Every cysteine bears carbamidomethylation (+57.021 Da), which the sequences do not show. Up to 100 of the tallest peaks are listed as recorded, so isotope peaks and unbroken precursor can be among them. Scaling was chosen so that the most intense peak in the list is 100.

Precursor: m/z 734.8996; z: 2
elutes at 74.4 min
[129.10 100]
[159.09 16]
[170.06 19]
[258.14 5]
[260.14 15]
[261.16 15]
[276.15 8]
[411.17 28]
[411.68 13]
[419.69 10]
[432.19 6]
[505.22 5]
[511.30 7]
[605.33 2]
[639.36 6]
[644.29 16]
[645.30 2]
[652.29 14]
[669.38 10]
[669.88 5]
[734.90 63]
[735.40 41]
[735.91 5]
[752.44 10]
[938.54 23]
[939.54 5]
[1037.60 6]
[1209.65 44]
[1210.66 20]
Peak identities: [(261.16, "y_2"), (511.30, "y_4"), (639.36, "y_5"), (752.44, "y_6"), (938.54, "y_8"), (1037.60, "y_9"), (1209.65, "y_11"), (605.33, "y_11(2+)"), (669.38, "y_12(2+)"), (260.14, "b_2"), (432.19, "b_4"), (129.10, "y_1-H2O"), (734.90, "prec(2+)"), (669.88, "y_12(2+) 13C"), (735.40, "prec(2+) 13C"), (735.91, "prec(2+) 13C2"), (939.54, "y_8 13C"), (1210.66, "y_11 13C")]
Peptide: MKGDVSVIQHLNK
Confidence: confident, 99%
PTMs: none
Theoretical neutral mass: 1467.7868 Da
Error: -1.5 ppm
Cleavages seen: 8 of 12
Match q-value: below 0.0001
Neutral mass: 1467.785 Da
Residues whose order the peaks leave open: G3-D4, S6-V7, H10-L11, N12-K13

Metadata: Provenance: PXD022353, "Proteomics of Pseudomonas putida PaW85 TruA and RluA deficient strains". The sample derives from Pseudomonas putida KT2440. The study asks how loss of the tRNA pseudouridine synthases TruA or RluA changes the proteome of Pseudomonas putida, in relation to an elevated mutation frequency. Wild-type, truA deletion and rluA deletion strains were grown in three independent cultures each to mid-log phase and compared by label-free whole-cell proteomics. Recorded for this sample: strain: PaW85 (KT2440 isogenic); material: whole cells; genotype: wild type; medium: M9 glucose + casamino acids; time: mid-log phase. The digestion used trypsin. Instrument: LTQ Orbitrap XL.